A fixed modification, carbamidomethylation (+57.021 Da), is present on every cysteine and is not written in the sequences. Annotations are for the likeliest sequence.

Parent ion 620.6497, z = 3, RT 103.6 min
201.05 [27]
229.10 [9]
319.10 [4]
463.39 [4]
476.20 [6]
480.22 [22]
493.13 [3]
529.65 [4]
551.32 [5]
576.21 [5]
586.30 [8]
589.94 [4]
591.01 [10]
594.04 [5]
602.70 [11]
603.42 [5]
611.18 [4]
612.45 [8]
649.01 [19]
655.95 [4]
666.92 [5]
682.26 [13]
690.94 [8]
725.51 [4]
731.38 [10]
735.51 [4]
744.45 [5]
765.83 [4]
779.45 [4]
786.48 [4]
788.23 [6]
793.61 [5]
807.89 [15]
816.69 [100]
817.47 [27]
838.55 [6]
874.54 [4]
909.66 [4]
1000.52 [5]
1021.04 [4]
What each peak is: y4 = 480.22 | y5 = 551.32 | y6 = 682.26 | y8 = 838.55 | y9^2 = 476.20 | y14^2 = 788.23 | y15^2 = 816.69 | b2 = 229.10 | b5 = 586.30 | b13^2 = 690.94 | b14-H2O^2 = 725.51 | a2 = 201.05
Possible sequences:
1. DLGDYPLLLGVMASFAR and a sodium ion in place of a proton (+21.982 Da), position not fixed by the fragments [90%]
Protein: Uncharacterized protein (Tb06.3A7.700, Q585C7)

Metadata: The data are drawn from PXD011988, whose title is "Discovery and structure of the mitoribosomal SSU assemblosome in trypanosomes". The material is from Trypanosoma brucei brucei TREU927. Sample details: strain: TREU927; material: affinity-purified mitoribosomal small subunit assembly intermediate. Proteolytic enzyme: trypsin. Mass spectrometer: LTQ Orbitrap Elite. MS2 resolution: low (0.5 m/z tolerance).